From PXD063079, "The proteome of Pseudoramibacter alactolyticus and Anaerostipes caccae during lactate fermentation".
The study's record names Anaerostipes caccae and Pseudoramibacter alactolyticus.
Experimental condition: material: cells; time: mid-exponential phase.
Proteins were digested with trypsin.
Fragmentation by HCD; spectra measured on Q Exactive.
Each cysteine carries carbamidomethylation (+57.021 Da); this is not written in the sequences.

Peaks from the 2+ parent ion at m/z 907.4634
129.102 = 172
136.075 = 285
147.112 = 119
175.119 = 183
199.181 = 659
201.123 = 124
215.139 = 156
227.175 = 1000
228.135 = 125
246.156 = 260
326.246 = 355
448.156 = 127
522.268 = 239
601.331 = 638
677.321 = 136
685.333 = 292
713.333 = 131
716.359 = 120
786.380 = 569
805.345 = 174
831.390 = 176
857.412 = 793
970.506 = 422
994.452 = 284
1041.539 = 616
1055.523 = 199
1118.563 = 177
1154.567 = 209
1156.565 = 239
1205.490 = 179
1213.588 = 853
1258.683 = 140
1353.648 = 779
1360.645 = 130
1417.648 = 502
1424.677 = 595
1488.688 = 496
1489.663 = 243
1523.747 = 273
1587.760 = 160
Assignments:
175.119  y1
246.156  y2
522.268  y4
685.333  y5
786.380  y6
857.412  y7
970.506  y8
1041.539  y9
1156.565  y10
1213.588  y11
1417.648  y13
1488.688  y14
1587.760  y15
227.175  b2
326.246  b3
601.331  b6
1353.648  y13-CH4SO
1424.677  y14-CH4SO
1523.747  y15-CH4SO
199.181  a2
228.135  internal VAG
136.075  immonium Y
Putative peptide: LLVAGM[Oxidation]GDALATYFEAR (confidence 99%)
Modified residues: oxidation on M6
Molecular formula: C81H128N20O25S
Explained intensity: 78%
Protein match: Glycerol dehydrogenase (ANACAC_02454, B0MFB9)
Location: 162-178
Taxon: Anaerostipes caccae
Measured neutral mass: 1812.912 Da